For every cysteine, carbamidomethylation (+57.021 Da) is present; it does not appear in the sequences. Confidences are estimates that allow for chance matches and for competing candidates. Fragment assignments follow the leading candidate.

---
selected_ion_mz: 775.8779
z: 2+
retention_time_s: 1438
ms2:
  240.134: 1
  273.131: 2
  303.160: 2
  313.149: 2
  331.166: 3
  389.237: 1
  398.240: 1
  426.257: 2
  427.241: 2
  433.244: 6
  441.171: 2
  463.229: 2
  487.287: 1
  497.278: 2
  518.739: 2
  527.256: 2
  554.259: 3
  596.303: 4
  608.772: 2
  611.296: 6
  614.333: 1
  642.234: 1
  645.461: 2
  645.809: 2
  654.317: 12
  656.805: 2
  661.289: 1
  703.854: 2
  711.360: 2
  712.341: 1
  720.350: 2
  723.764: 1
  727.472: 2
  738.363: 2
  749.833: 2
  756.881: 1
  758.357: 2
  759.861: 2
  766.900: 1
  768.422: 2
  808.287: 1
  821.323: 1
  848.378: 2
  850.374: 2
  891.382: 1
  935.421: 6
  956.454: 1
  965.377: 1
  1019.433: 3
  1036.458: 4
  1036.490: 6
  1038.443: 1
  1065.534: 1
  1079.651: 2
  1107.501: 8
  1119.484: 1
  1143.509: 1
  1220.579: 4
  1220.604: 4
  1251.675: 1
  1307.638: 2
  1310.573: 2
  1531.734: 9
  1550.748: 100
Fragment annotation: 313.149 b4-H2O, 331.166 b4, 433.244 y4, 441.171 internal TSDH, 497.278 b6-H2O, 518.739 y9++, 554.259 y10++, 596.303 y5, 645.809 y12-NH3++, 654.317 y12++, 703.854 y13++, 738.363 y14-H2O++, 848.378 y7, 935.421 y8, 1019.433 y9-NH3, 1036.458 y9, 1107.501 y10, 1220.579 y11, 1307.638 y12, 1550.748 precursor
Sequences that fit:
  GSVSLATSDHYTNAK, 99%
Molecular formula: C65H103N19O25; Calculated monoisotopic mass: 1549.7372 Da; Explained intensity: 66%; Cleavages seen: 9 of 14; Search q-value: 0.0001; From protein: Single-stranded DNA-binding protein (ssb, A0A3M7TI54); Location: 29-43; Precursor neutral mass: 1549.741 Da; Residues the ladder does not order: G1-S2, D9-H10, T12-K15

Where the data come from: Species sampled: Chryseobacterium nematophagum. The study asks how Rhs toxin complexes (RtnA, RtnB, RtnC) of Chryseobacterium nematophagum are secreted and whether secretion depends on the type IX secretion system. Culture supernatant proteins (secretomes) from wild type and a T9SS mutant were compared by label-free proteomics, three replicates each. Experimental condition: material: culture supernatant (secreted proteins); genotype: wild type; time: overnight culture; extract: TCA precipitation. Protease: trypsin. Acquisition instrument: timsTOF HT.